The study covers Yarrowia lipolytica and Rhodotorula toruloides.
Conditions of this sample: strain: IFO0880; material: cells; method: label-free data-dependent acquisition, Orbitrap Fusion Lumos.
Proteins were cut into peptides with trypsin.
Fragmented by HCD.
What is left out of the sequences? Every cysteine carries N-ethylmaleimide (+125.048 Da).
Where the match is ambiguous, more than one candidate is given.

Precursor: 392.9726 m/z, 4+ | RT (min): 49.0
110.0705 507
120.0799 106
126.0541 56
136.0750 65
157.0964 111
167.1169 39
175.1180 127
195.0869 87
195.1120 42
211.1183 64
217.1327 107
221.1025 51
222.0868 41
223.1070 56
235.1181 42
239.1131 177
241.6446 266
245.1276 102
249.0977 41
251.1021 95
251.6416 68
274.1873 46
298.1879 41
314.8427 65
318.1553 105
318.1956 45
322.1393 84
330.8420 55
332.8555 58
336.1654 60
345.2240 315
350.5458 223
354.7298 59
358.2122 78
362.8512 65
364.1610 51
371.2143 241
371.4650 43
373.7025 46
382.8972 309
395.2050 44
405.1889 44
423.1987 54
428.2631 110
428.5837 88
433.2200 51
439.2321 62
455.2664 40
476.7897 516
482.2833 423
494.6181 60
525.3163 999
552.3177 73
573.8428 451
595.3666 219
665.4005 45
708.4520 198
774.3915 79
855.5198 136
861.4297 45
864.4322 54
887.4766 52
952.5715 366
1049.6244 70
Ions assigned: 110.0705 immonium H, 120.0799 immonium F, 157.0964 a2, 167.1169 internal PP-CO, 175.1180 y1, 195.1120 internal PP, 211.1183 internal TH-CO, 217.1327 internal PF-CO, 221.1025 internal TH-H2O, 235.1181 internal HP, 239.1131 internal TH, 241.6446 y4²⁺, 245.1276 internal PF, 274.1873 y2, 298.1879 y5²⁺, 318.1553 internal PTH-H2O, 318.1956 y8³⁺, 336.1654 internal PTH, 345.2240 y3, 350.5458 y9³⁺, 354.7298 y6²⁺, 358.2122 internal PFL, 371.2143 y13⁴⁺, 371.4650 y13⁴⁺ isotope, 382.8972 y10³⁺, 395.2050 a4, 405.1889 b4-H2O, 423.1987 b4, 428.2631 y7²⁺, 428.5837 y11³⁺, 433.2200 internal PTHP, 439.2321 internal PPPF, 455.2664 internal PPFL, 476.7897 y8²⁺, 482.2833 y4, 494.6181 y13³⁺, 525.3163 y9²⁺, 552.3177 internal PPPFL, 573.8428 y10²⁺, 595.3666 y5, 665.4005 internal PPPFLL, 708.4520 y6, 855.5198 y7, 861.4297 b8, 952.5715 y8, 1049.6244 y9
Candidate: SPTHPPPFLLHAVR [0.99]
Formula: C74H113N21O17; Theoretical neutral mass: 1567.8623 Da; Bond coverage: 12 of 13; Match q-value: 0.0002; Protein match: Mitochondrial K+-H+ exchange-related-domain containing protein (FGENESH: predicted gene_15.108, A0A0K3CUL2); Position in protein: 21-34; Order not shown by the fragments: P2-T3